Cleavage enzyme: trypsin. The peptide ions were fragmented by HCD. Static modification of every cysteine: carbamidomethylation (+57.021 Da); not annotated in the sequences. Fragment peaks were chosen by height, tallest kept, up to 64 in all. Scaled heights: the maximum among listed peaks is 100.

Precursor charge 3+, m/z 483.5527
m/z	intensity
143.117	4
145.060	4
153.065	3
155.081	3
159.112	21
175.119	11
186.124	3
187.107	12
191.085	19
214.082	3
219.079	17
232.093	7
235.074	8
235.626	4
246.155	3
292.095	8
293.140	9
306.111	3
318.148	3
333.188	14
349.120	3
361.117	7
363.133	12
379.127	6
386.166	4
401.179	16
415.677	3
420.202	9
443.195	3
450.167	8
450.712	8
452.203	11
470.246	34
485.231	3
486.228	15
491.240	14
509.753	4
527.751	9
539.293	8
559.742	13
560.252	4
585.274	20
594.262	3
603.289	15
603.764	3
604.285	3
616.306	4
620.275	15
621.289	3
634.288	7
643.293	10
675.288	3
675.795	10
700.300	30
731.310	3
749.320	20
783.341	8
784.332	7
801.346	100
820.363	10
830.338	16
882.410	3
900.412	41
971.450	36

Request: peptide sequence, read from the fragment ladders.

The precursor is at m/z 483.5527, its charge is 3+, and its neutral mass is 1447.636 Da.

y series, reading in from the C-terminus, initial value water plus a proton (19.018):
y1 175.119: +156.101 = R
y2 246.155: +71.036 = A
y3 333.188: +87.033 = S
y4 470.246: +137.058 = H
y5 585.274: +115.028 = D
y6 700.300: +115.026 = D
y7 801.346: +101.046 = T
y8 900.412: +99.066 = V
y9 971.450: +71.038 = A
Last y -> MH+ (whole peptide): 477.19 = a stretch that the mass alone does not identify

So far the sequence reads [gap 477.19]AVTDDHSAR, with masses in place of the unread parts.

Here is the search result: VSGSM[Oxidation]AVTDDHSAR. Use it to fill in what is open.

477.19 Da is VSGSM[Oxidation], whose residues add up to 477.189.
Whole peptide: calculated 1447.636 Da, measured 1447.636.

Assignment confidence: 99%
What each peak is:
  175.119 y1
  246.155 y2
  333.188 y3
  470.246 y4
  235.626 y4++
  585.274 y5
  293.140 y5++
  700.300 y6
  801.346 y7
  401.179 y7++
  900.412 y8
  450.712 y8++
  971.450 y9
  486.228 y9++
  559.742 y10++
  675.288 y13++
  187.107 b2
  783.341 y7-H2O
  882.410 y8-H2O
  527.751 y10-CH4SO++
  594.262 y11-H2O++
  643.293 y13-CH4SO++
  485.231 b6-CH4SO
  159.112 a2
  145.060 SG internal
  214.082 SGS-H2O internal
  232.093 SGS internal
  235.074 SM[Oxidation] internal
  292.095 GSM[Oxidation] internal
  306.111 SM[Oxidation]A internal
  318.148 M[Oxidation]AV internal
  363.133 GSM[Oxidation]A internal
  379.127 SGSM[Oxidation] internal
Likely co-fragmented peptide: M[Oxidation]AEEAMNR/2 at m/z 484.20, with b2 219.079, y3 420.202, y4 491.240, y6 749.320, y7 820.363